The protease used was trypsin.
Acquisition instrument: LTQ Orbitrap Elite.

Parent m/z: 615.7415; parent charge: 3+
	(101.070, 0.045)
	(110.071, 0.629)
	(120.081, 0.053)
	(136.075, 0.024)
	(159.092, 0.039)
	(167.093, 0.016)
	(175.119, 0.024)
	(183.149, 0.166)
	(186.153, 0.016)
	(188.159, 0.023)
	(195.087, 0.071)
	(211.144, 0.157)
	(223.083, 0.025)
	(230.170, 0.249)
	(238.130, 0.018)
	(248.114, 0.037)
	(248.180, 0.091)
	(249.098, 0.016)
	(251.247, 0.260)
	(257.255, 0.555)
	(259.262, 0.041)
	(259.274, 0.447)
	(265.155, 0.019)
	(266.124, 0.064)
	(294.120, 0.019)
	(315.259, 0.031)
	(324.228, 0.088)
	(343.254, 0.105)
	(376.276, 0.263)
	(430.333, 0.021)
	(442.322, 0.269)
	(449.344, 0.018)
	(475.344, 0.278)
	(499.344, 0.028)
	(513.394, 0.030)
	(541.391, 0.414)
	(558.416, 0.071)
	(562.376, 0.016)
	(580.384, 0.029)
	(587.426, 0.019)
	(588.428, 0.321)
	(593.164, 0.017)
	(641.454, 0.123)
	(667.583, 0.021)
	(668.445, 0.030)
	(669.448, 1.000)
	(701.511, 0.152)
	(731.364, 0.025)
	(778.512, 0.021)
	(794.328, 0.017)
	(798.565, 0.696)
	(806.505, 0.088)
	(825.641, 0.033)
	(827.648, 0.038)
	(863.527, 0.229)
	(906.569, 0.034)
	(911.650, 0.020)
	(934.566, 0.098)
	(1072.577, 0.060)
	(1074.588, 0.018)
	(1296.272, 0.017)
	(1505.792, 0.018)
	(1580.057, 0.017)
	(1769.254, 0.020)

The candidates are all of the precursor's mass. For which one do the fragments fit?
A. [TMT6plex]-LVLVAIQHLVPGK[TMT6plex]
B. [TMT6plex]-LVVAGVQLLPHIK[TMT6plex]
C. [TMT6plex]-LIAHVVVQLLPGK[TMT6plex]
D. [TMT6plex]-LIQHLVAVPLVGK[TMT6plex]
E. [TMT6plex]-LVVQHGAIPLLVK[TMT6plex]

The answer is E, [TMT6plex]-LVVQHGAIPLLVK[TMT6plex]. Matches among the b and y ions: 3 for A, 5 for B, 2 for C, 2 for D and 13 for E.

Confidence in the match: highly likely, 85%
Other possibilities: [TMT6plex]-LVVQHGAIPILVK[TMT6plex] (less likely, 15%)
Marked peaks, assuming the first:
669.448 → b4+
798.565 → y5+
110.071 → immonium H
541.391 → b3+
588.428 → y3+
475.344 → y2+
442.322 → b2+
376.276 → y1+
230.170 → tag ion
863.527 → b6+
183.149 → int(IP-CO)
211.144 → int(IP)
701.511 → y4+
641.454 → a4+
343.254 → b1+
934.566 → b7+
324.228 → int(IPL)
806.505 → b5+
195.087 → int(HG)
266.124 → int(QH)
101.070 → immonium Q
906.569 → a7+
315.259 → a1+
513.394 → a3+
778.512 → a5+
911.650 → y6+
238.130 → int(QH-CO)
167.093 → int(HG-CO)